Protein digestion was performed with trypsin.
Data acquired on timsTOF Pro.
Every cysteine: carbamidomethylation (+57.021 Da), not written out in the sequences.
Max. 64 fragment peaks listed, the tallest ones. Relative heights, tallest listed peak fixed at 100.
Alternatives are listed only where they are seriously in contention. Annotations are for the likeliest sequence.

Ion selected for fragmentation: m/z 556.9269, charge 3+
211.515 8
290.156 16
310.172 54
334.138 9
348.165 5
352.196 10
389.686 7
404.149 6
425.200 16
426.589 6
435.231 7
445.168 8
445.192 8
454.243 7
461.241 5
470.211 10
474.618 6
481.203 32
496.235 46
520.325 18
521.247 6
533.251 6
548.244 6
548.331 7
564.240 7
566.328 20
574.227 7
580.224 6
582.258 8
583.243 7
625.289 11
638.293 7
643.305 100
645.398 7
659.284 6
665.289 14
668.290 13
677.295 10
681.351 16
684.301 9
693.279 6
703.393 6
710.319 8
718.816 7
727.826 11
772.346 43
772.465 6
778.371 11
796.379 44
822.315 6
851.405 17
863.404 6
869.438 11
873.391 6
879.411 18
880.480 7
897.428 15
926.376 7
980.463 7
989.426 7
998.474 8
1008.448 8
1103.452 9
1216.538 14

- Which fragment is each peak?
    310.172 y2
  425.200 y3
  496.235 y4
  643.305 y5
  772.346 y6
  873.391 y7
  1103.452 y9
  1216.538 y10
  677.295 y11²⁺
  727.826 y12²⁺
  566.328 b5
  681.351 b6
  796.379 b7
  897.428 b8
  625.289 y5-H2O
  668.290 y11-H2O²⁺
  718.816 y12-H2O²⁺
  435.231 b4-H2O
  778.371 b7-H2O
  389.686 b7-H2O²⁺
  879.411 b8-H2O
  1008.448 b9-H2O
  334.138 internal-FAD
  352.196 internal-LTH
  445.192 internal-LDDT
  481.203 internal-HLDD

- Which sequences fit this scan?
  TLTHLDDTEFADYK
Conf.: 99%